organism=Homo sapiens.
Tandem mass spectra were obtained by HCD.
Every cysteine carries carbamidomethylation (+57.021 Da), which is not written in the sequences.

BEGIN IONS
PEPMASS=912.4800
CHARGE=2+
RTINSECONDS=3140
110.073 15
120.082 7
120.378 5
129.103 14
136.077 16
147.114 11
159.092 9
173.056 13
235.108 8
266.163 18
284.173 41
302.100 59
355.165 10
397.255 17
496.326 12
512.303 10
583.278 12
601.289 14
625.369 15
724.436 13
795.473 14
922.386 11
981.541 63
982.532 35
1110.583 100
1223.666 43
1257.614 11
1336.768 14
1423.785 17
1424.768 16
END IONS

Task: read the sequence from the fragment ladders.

The precursor at m/z 912.4800 with charge 2+ has a neutral mass of 1822.945 Da.

Stepping through the y ions from the C-terminus, beginning from water plus a proton (19.018):
y1 147.114: +128.096 = K
y2 284.173: +137.059 = H
y3 397.255: +113.082 = L/I
y4 496.326: +99.071 = V
y5 625.369: +129.043 = E
y6 724.436: +99.067 = V
y7 795.473: +71.037 = A
y ion 981.541: +186.068 = tentatively W, or A + D, or E + G, order unknown
y ion 1110.583: +129.042 = E
y ion 1223.666: +113.083 = L/I
y ion 1336.768: +113.102 = L/I
y ion 1423.785: +87.017 = S
Mass difference, last y ion to MH+: 400.17 = a gap (residues unknown)

b ladder from the N-terminus, baseline proton = 1.007:
b2 173.056: +172.049 = tentatively D + G, order unknown
b3 302.100: +129.044 = E
b ion 601.289: +299.189 = a gap (residues unknown)

The complement of y 1423.785 lies 99.08 from b 302.100: V

Putting the steps together: [172.049]EVSLLE[186.068]AVEVLHK. This is not a full sequence. L is written for L/I.

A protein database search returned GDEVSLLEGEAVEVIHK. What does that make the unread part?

172.049 = GD (calculated 172.048)
186.068 = GE (calculated 186.064)
The whole peptide comes to 1822.931 Da, against 1822.945 measured.

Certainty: 90%
Annotated peaks: 110.073: imm. H | 129.103: y1-H2O | 147.114: y1 | 173.056: b2 | 266.163: y2-H2O | 284.173: y2 | 302.100: b3 | 397.255: y3 | 496.326: y4 | 583.278: b6-H2O | 601.289: b6 | 625.369: y5 | 724.436: y6 | 795.473: y7 | 981.541: y9 | 1110.583: y10 | 1223.666: y11 | 1336.768: y12 | 1423.785: y13